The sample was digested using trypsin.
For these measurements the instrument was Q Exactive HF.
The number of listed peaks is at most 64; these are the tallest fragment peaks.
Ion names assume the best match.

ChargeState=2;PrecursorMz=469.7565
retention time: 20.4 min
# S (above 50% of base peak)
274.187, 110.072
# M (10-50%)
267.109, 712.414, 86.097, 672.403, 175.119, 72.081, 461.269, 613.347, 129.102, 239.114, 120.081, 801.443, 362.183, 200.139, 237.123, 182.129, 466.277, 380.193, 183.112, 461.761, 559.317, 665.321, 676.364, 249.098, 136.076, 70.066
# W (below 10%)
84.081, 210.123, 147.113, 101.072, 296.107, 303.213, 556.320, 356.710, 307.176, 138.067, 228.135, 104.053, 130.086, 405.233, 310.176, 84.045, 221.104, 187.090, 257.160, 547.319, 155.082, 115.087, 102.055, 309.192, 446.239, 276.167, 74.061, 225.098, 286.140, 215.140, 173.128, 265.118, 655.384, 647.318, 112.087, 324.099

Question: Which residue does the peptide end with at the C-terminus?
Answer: R, that is, arginine.

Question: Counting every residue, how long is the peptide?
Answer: Number of residues: 8.

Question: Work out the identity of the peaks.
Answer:
mz,ion
72.081,immonium V
84.045,immonium E-H2O
86.097,immonium L/I
102.055,immonium E
110.072,immonium H
112.087,immonium R-NH3
175.119,y1
239.114,a2
249.098,b2-H2O
257.160,y2-NH3
267.109,b2
274.187,y2
286.140,internal IGD
362.183,b3-H2O
380.193,b3
446.239,y4
559.317,y5
647.318,b6-H2O
655.384,y6-NH3
665.321,b6
672.403,y6
801.443,y7

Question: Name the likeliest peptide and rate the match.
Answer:
  HEIIGDVR, firm, 99%